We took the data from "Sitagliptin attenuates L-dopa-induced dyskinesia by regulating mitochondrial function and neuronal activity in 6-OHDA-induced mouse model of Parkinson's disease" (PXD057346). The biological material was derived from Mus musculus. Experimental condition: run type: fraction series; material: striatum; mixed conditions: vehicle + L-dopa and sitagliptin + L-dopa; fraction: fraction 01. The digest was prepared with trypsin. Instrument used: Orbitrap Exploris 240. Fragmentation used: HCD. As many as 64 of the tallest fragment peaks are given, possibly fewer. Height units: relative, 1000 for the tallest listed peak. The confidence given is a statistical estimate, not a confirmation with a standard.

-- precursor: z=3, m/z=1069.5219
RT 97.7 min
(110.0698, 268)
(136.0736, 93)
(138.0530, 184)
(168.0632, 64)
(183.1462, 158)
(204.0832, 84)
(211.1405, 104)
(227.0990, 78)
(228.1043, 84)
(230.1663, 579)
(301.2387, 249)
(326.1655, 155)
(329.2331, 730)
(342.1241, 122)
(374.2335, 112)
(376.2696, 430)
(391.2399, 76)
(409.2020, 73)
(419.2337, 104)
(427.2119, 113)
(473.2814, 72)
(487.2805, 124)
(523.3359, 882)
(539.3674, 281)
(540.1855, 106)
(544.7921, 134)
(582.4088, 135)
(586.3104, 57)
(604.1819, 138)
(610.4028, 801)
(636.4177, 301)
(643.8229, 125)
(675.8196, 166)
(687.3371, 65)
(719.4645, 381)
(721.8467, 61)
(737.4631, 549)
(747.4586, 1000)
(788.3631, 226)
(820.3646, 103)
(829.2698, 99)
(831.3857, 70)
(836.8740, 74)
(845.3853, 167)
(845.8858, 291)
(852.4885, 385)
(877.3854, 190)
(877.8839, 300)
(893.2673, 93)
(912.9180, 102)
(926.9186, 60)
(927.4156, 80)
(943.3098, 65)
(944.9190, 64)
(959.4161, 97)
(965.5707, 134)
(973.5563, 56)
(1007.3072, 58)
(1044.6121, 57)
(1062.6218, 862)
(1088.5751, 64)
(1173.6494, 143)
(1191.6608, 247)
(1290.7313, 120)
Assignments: 376.2696 y1 +K(+229.16) | 523.3359 y2 +F | 636.4177 y3 +I | 737.4631 y4 +T | 852.4885 y5 +D | 965.5707 y6 +L | 1062.6218 y7 +P | 1191.6608 y8 +E | 1290.7313 y9 +V | 329.2331 b1 +(+229.16)-V | 539.3674 b3 +PL | 610.4028 b4 +A | 747.4586 b5 +H | 374.2335 b5²⁺ | 973.5563 b7 +PE | 487.2805 b7²⁺ | 1088.5751 b8 +D | 544.7921 b8²⁺ | 675.8196 b10²⁺ +M(+15.99)D | 820.3646 b13²⁺ +SSD | 877.3854 b14²⁺ +N | 1044.6121 y7-H2O | 1173.6494 y8-H2O | 301.2387 a1 | 582.4088 a4 | 719.4645 a5 | 183.1462 int(PL-CO) | 211.1405 int(PL) | 227.0990 int(PE) | 326.1655 int(VEP) | 342.1241 int(PED) | 419.2337 int(PLAH) | 427.2119 int(PLDT) | 604.1819 int(PEDM(+15.99)D) | 110.0698 imm(H) | 136.0736 imm(Y) | 230.1663 intact tag | 877.8839 b14²⁺ iso1
Assignment: (+229.16)-VPLAHPEDM(+15.99)DSSDNYVEPLDTIFK(+229.16)
Certainty: 0.99
Protein: Rho GTPase-activating protein 5 (Arhgap5, P97393)
Residues: 1077-1100
Observed mass: 3205.544 Da
Stretches of unproven order: P2-L3, P6-E7, M9-D10, S11-D13